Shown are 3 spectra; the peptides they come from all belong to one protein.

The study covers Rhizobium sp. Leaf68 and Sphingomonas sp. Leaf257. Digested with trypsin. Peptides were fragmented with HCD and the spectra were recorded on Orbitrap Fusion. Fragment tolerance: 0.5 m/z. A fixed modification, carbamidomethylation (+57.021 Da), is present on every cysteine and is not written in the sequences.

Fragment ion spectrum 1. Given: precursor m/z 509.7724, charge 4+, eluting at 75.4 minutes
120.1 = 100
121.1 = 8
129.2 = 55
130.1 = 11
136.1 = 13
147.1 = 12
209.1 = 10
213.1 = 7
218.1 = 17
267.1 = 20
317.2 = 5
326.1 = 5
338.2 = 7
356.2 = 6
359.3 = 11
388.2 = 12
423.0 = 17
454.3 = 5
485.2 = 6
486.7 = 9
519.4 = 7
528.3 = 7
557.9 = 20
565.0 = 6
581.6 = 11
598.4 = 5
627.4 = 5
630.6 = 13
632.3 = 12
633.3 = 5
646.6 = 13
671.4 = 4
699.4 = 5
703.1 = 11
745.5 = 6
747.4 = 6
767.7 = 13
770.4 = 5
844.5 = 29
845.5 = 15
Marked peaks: y1 +K = 147.1 | y2 +A = 218.1 | y3 +V = 317.2 | y4 +A = 388.2 | y5 +M = 519.4 | y7 +DI = 747.4 | y8 +P = 844.5 | y8++ = 423.0 | y9++ +K = 486.7 | y11++ +GV = 565.0 | y12++ +Y = 646.6 | y14++ +EL = 767.7 | y15+++ +H = 557.9 | y16+++ +A = 581.6 | b6 = 745.5 | y1-H2O = 129.2 | b4-H2O = 485.2 | a2 = 267.1 | a3 = 338.2 | y17+++ or b17+++ = 630.6 | b5 or y6 = 632.3 | y13++ or b12++ = 703.1 | Imm-F = 120.1 | Imm-Y = 136.1 | y8 isotope = 845.5
Proposed peptide: FFAHELYGVKPDIMAVAK
ID confidence: near certain

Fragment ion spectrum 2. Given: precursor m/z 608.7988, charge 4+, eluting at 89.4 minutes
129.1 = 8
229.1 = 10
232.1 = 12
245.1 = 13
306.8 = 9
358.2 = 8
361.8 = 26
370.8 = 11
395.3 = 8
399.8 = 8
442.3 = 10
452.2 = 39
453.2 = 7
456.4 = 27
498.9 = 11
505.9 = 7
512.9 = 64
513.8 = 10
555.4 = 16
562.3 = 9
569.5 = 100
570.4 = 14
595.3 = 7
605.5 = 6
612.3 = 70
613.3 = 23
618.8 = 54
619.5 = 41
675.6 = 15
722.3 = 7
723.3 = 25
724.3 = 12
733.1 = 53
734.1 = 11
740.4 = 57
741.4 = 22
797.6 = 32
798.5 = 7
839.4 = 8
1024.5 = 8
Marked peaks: y2 +GR = 232.1 | y3 +Y = 395.3 | y4 +G = 452.2 | y5 +C = 612.3 | y5++ = 306.8 | y6 +Q = 740.4 | y6++ = 370.8 | y7 +V = 839.4 | b7++ = 399.8 | b8++ +L = 456.4 | b9 +L = 1024.5 | b9++ = 512.9 | b10++ +L = 569.5 | b11++ +V = 618.8 | b12++ +L = 675.6 | b13++ +D = 733.1 | b14++ +E = 797.6 | y5-NH3 = 595.3 | y6-H2O = 722.3 | b6-H2O or y6-NH3 = 723.3 | y4 isotope = 453.2 | y5 isotope = 613.3
Proposed peptide: KACDEHGLLLVLDEVQCGYGR
ID confidence: near certain

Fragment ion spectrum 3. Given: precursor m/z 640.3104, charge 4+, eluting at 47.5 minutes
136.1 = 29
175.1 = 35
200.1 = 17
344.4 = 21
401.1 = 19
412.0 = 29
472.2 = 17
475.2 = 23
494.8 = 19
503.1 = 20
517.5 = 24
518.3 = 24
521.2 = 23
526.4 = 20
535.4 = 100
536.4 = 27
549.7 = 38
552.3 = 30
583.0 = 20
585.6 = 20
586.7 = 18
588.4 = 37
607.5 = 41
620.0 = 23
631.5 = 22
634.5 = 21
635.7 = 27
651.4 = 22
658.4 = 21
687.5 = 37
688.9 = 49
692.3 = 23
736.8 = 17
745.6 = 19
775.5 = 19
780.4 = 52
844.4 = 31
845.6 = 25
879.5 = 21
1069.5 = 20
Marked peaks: y1 +R = 175.1 | y4 +FAQ = 521.2 | y5 +H = 658.4 | y7 +GE = 844.4 | y11++ = 607.5 | y12++ +Y = 688.9 | y18+++ = 692.3 | b2 +QA = 200.1 | b11-H2O++ = 583.0 | y13++ or b14++ = 745.6 | y9 or b10 = 1069.5 | Imm-Y = 136.1
Proposed peptide: QAATLM(+15.99)HVSNLYGSPQGEHFAQR
ID confidence: near certain

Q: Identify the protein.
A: Acetylornithine aminotransferase (argD, A0A147JA06, Sphingomonas sanguinis).

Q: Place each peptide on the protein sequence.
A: QAATLMHVSNLYGSPQGEHFAQR (59-81), KACDEHGLLLVLDEVQCGYGR (203-223), FFAHELYGVKPDIMAVAK (227-244).

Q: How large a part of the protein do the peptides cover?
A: The peptides cover 62 of the 396 residues, i.e. 16%.